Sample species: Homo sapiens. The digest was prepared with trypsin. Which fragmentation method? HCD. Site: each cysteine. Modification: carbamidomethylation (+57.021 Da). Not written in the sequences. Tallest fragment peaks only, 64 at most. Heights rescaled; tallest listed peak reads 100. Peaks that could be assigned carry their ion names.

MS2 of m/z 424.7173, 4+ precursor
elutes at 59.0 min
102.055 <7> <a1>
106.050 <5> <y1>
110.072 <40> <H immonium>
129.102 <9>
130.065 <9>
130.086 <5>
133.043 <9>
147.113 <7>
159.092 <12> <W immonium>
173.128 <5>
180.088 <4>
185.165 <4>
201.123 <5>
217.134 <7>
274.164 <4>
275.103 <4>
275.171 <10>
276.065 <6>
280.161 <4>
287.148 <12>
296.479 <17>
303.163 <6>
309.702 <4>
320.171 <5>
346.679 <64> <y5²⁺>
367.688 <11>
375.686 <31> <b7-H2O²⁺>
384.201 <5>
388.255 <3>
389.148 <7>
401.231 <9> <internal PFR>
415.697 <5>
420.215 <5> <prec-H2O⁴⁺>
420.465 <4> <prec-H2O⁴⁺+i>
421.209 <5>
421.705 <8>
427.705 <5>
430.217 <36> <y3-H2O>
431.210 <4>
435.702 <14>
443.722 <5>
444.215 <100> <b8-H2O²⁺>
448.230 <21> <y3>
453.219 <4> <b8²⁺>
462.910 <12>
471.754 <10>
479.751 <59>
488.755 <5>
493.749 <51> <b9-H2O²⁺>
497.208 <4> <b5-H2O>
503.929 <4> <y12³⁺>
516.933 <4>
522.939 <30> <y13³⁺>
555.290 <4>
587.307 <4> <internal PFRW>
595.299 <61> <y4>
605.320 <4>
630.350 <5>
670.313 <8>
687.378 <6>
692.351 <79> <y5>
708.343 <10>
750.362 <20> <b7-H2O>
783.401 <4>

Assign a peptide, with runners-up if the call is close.
EGGDRPRHVPFRWS
Conf.: 99%

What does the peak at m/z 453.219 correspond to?
Identity of m/z 453.219: b8²⁺ - the first 8 residues (EGGDRPRH), charge 2+.

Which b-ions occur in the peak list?
b8.

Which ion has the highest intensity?
That peak, m/z 444.215, is b8-H2O²⁺: the first 8 residues (EGGDRPRH), charge 2+ after loss of water.